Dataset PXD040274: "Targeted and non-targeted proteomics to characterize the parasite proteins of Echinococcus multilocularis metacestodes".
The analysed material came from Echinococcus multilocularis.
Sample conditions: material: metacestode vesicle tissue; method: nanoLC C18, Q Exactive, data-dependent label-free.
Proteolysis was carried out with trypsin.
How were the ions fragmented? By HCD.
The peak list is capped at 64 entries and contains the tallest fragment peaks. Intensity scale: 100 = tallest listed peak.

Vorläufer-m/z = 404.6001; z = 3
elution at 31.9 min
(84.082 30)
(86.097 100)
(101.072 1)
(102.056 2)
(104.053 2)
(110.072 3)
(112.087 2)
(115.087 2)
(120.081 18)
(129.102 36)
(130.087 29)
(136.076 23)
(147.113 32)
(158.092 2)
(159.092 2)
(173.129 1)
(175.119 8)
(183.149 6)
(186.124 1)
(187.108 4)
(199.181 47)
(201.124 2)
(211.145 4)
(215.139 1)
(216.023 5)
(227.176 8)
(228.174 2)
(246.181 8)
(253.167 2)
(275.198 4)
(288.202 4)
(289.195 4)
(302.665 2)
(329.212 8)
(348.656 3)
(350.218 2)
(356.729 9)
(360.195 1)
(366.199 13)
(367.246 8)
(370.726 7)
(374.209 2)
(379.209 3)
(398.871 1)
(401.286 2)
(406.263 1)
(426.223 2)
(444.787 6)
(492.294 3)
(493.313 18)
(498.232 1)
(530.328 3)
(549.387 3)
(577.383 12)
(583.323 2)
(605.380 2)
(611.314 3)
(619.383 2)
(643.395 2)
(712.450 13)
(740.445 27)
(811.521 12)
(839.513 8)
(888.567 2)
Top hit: LLPLRPLYVK
Assignment confidence: firm
PTMs: none; Chemical formula: C60H102N14O12; Calculated mass: 1210.7802 Da; Precursor error: -1.4 ppm; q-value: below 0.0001; Protein match: phosphatidylserine decarboxylase (EmuJ_001170700, A0A068XY38)
Marked peaks: immonium K-NH3 = 84.082 | immonium L/I = 86.097 | immonium R-NH3 = 112.087 | y1-H2O = 129.102 | y1-NH3 = 130.087 | immonium Y = 136.076 | y1 = 147.113 | int LP-CO = 183.149 | a2 = 199.181 | int LP = 211.145 | b2 = 227.176 | y2 = 246.181 | b5-H2O++ = 288.202 | y8+++ = 329.212 | int PLR = 367.246 | int PLY = 374.209 | y7++ = 444.787 | y8++ = 493.313 | int PLRPL = 577.383 | y5 = 619.383 | int PLRPLY = 740.445 | y7 = 888.567